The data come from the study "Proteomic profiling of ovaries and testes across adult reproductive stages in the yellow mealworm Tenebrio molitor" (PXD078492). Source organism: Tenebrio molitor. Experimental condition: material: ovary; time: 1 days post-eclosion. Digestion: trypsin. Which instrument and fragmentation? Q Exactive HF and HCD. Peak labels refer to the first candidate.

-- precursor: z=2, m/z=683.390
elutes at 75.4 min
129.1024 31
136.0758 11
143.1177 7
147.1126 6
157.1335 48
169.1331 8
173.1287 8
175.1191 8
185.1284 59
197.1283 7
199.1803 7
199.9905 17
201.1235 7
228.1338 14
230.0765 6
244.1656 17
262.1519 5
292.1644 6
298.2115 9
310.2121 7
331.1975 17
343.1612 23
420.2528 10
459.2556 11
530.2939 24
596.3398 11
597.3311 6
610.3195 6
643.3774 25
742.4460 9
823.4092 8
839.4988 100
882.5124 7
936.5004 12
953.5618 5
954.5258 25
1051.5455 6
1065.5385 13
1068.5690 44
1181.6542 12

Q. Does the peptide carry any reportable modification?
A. No modification to report.

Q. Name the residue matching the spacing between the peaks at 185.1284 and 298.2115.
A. Between the peaks lies a gap of 113.0831, matching leucine or isoleucine (L/I), for which the residue mass is 113.0841.

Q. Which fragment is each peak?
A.
129.1024,y1-H2O
147.1126,y1
157.1335,a2
169.1331,internal PV-CO
185.1284,b2
197.1283,internal PV
228.1338,internal IN
230.0765,internal ND
244.1656,y2
298.2115,b3
310.2121,internal PVL
331.1975,y3
343.1612,internal IND
420.2528,y8++
459.2556,y4
530.2939,y5
596.3398,internal PVLAQS
643.3774,y6
742.4460,y7
839.4988,y8
954.5258,y9
1051.5455,y10-NH3
1068.5690,y10
1181.6542,y11

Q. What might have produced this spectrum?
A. ALINDPVLAQSPK
Estimated confidence: confident, 99%

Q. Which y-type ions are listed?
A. y1, y2, y3, y4, y5, y6, y7, y8, y9, y10 and y11.

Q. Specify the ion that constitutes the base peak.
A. m/z 839.4988 is y8: the last 8 residues (PVLAQSPK), charge 1+.

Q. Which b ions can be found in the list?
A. b2 and b3.

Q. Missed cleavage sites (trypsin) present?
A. No missed sites.